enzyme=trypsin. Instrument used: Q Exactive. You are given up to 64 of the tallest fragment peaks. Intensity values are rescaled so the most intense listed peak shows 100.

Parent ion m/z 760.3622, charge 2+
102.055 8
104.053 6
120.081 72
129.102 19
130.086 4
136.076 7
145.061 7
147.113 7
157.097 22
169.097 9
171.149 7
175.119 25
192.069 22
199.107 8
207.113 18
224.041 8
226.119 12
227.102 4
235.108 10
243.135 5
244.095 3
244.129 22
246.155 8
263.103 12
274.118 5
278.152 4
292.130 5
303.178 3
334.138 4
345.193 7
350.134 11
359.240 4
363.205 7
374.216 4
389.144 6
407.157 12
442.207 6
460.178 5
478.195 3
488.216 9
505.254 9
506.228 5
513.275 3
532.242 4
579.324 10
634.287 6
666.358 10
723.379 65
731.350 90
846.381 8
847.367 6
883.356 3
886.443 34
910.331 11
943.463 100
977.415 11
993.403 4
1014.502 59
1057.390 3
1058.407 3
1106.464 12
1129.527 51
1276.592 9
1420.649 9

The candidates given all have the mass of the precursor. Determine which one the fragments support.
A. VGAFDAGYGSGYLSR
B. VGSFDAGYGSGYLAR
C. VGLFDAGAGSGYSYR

B (VGSFDAGYGSGYLAR).

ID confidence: high, 99%
Assignments:
mz,ion
175.12,y1
246.16,y2
359.24,y3
579.32,y5
666.36,y6
723.38,y7
886.44,y8
943.46,y9
1014.50,y10
1129.53,y11
1276.59,y12
1420.65,y14
157.10,b2
244.13,b3
506.23,b5
634.29,b7
226.12,b3-18
488.22,b5-18
129.10,a2
145.06,internal GS
207.11,internal SF-28
235.11,internal SF
244.10,internal DAG
263.10,internal FD
274.12,internal GSF-18
292.13,internal GSF
334.14,internal FDA
350.13,internal SFD
407.16,internal GSFD
120.08,imm. F
136.08,imm. Y